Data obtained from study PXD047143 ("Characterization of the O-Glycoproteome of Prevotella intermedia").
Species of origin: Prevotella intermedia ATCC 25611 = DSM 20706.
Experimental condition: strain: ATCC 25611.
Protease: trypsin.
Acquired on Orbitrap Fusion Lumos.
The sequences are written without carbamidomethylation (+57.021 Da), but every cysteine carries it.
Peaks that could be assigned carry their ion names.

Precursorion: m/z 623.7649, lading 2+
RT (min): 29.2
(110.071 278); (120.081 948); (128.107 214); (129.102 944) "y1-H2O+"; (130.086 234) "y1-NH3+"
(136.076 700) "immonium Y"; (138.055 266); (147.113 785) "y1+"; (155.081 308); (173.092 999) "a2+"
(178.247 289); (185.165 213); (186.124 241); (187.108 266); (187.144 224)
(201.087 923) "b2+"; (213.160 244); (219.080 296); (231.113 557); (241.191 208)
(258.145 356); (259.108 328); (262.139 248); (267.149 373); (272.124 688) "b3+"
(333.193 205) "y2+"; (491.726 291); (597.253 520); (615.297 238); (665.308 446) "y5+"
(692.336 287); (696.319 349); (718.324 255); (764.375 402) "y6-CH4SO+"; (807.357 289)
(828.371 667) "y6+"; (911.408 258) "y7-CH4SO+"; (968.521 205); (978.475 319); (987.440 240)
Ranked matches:
* AEAM(+15.99)YNAM(+15.99)WK 99%
PTMs: oxidation on M4 and oxidation on M8; Theoretical neutral mass: 1245.5158 Da; Error: -0.5 ppm; Explained intensity: 45%; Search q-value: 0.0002; Neutral mass: 1245.515 Da